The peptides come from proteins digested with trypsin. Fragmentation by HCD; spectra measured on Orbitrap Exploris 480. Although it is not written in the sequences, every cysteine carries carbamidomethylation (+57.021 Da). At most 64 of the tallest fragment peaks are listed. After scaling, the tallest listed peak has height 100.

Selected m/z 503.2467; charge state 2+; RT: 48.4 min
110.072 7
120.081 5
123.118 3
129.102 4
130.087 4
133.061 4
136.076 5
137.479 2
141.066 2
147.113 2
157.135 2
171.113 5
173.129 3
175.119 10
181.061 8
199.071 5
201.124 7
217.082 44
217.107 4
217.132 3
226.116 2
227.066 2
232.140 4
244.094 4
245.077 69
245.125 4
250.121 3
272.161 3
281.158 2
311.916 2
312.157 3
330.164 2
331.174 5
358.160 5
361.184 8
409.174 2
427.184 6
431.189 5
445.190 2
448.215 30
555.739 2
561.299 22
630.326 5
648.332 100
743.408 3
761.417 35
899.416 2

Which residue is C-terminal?
R = arginine.

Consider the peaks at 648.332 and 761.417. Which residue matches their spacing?
Gap: 113.085 | Match: leucine or isoleucine (L/I) | Residue mass: 113.084

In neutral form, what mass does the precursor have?
First m/z − 1.00728, then × 2: 1004.479 Da.

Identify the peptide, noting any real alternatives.
DEISISGER
Match confidence: confident, 99%

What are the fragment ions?
173.129 [internal IS-28], 175.119 [y1], 201.124 [internal IS], 217.082 [a2], 227.066 [b2-18], 245.077 [b2], 330.164 [a3], 358.160 [b3], 361.184 [y3], 427.184 [b4-18], 431.189 [y4-17], 445.190 [b4], 448.215 [y4], 561.299 [y5], 630.326 [y6-18], 648.332 [y6], 743.408 [y7-18], 761.417 [y7]

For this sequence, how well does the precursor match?
m/z (calc) = 503.2460; error = +1.4 ppm.

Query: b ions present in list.
b2, b3 and b4.

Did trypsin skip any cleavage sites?
The peptide contains none.